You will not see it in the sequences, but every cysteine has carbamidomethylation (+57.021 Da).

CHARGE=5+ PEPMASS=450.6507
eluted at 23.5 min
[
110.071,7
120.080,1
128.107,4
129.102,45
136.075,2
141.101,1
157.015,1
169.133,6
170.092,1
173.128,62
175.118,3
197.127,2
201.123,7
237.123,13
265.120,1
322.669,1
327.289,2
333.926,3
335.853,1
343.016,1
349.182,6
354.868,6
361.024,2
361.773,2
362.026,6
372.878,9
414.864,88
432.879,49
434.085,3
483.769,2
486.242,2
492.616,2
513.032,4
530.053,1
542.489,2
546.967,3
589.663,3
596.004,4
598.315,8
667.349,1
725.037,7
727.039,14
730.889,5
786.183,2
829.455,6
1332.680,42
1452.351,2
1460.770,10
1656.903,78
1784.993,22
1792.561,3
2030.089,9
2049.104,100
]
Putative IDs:
1. SITYKPVKHGRPGIGATHSSR, 0.90
Elemental formula: C98H161N33O28
Calculated mass: 2248.2189 Da
Precursor error: -0.8 ppm
Intensity explained: 56%
Cleavages seen: 9 of 20
From protein: Small ribosomal subunit protein uS19 (Rps15, P62843)
Location: 120-140
Species: Mus musculus
Order taken from the database: S1-I2, T3-Y4, P6-V7, G10-T17
Fragment annotation:
[
110.071,7 = imm(H)
120.080,1 = ?
128.107,4 = ?
129.102,45 = ?
136.075,2 = imm(Y)
141.101,1 = ?
157.015,1 = ?
169.133,6 = internal PV-CO
170.092,1 = ?
173.128,62 = a2
175.118,3 = y1
197.127,2 = internal PV
201.123,7 = b2
237.123,13 = internal TY-CO
265.120,1 = internal TY
322.669,1 = ?
327.289,2 = ?
333.926,3 = ?
335.853,1 = ?
343.016,1 = ?
349.182,6 = y3
354.868,6 = ?
361.024,2 = ?
361.773,2 = ?
362.026,6 = ?
372.878,9 = ?
414.864,88 = ?
432.879,49 = ?
434.085,3 = ?
483.769,2 = ?
486.242,2 = y4
492.616,2 = ?
513.032,4 = ?
530.053,1 = ?
542.489,2 = ?
546.967,3 = ?
589.663,3 = ?
596.004,4 = ?
598.315,8 = y12^2+
667.349,1 = ?
725.037,7 = ?
727.039,14 = ?
730.889,5 = y14^2+
786.183,2 = ?
829.455,6 = ?
1332.680,42 = y13
1452.351,2 = ?
1460.770,10 = y14
1656.903,78 = y16
1784.993,22 = y17
1792.561,3 = ?
2030.089,9 = ?
2049.104,100 = y19
]

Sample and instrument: Sampled organism(s): Mus musculus. Conditions of this sample: extract: 80% acetonitrile supernatant, HLB solid phase extraction, reduced and alkylated peptides. These peptides were analyzed without prior protease digestion. Run on Q Exactive.